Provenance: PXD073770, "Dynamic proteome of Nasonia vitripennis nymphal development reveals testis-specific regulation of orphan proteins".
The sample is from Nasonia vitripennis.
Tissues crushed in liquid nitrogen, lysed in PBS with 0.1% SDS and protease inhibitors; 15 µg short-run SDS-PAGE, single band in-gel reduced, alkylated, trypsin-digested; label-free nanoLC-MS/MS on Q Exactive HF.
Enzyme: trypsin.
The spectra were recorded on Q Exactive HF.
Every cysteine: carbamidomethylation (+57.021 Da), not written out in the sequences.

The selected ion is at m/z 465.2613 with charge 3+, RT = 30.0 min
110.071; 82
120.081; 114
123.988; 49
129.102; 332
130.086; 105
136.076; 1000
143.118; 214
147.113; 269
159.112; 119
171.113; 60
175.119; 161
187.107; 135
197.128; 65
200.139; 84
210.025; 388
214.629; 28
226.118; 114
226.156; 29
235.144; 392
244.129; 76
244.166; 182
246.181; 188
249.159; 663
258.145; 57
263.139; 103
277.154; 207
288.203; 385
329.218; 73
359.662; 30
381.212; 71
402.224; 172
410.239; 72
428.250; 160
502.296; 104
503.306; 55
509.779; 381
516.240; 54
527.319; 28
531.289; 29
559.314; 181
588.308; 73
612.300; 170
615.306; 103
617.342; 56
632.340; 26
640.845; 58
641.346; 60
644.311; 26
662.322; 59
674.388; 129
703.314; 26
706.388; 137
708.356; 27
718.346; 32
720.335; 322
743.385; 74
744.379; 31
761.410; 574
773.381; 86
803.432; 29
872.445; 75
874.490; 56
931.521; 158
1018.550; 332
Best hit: IYVSGISGNKEVK [very high, 99%]
Modifications: none
Theoretical neutral mass: 1392.7613 Da
Mass error: +0.6 ppm
Bonds covered: 9 of 12
Precursor neutral mass: 1392.762 Da
Ions assigned: 129.102: y(1)-H2O+, 130.086: y(1)-NH3+, 136.076: Imm-Y, 143.118: internal GI-CO, 147.113: y(1)+, 159.112: internal VS-CO, 171.113: internal GI, 187.107: internal VS, 226.118: internal VSG-H2O, 235.144: internal YV-CO, 244.129: internal VSG, 246.181: y(2)+, 249.159: a(2)+, 258.145: internal KE, 263.139: internal YV, 277.154: b(2)+, 381.212: y(7)++, 509.779: y(10)++, 559.314: y(11)++, 640.845: y(12)++, 641.346: y(12)++ 13C, 674.388: y(6)+, 744.379: y(7)-NH3+, 761.410: y(7)+, 874.490: y(8)+, 931.521: y(9)+, 1018.550: y(10)+